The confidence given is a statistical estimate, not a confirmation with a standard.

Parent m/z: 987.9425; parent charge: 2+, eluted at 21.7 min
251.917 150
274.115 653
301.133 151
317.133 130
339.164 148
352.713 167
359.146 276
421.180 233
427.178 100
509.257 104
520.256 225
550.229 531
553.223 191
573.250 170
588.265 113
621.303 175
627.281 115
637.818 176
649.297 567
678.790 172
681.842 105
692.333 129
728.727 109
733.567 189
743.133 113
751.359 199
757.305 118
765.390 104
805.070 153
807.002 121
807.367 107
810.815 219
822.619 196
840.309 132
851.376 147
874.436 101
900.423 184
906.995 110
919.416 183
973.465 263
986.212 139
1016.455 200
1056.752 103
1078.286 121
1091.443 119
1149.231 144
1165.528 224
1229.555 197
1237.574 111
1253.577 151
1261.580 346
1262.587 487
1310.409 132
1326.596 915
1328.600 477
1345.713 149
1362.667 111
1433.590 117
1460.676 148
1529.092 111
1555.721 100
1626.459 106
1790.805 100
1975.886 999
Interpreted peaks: 900.423 y7 | 1229.555 y10 | 1326.596 y11 | 274.115 b2 | 550.229 b4 | 649.297 b5 | 621.303 a5
Peptide candidates:
#1 SWFEVPDVDLSQYSM(ox)R [90%]
Mods: oxidation on M15 | Calculated monoisotopic mass: 1973.8829 Da | Precursor error: -6.3 ppm | Matched intensity: 24% | Backbone bonds with an ion: 5 of 15 | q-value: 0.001 | Order taken from the database: S1-W2, F3-E4, D7-D9, L10-R16

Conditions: The sample was taken from Halobacterium salinarum NRC-1. The study tests whether acclimation of Halobacterium salinarum to Early Earth and Mars analogue brines changes cell envelope composition and affects how well envelope proteins survive UV irradiation in brine. Cell envelope extracts from control and brine-acclimated cultures were incubated in a chaotropic brine (E2), with or without UV exposure, and their proteins were profiled by LC-MS/MS. Cell envelopes isolated by ultracentrifugation and sucrose gradient; proteins isolated by methanol/chloroform/water extraction, then reduced, alkylated, trypsin-digested and C18-desalted; reversed-phase UHPLC on ESI-Q-TOF (maXis II), positive mode, data-dependent MS/MS. Sample conditions: strain: NRC-1; material: cell envelope extract; extract: cell envelope proteins, tryptic digest. Enzyme used for proteolysis: trypsin. What were the spectra measured on? maXis.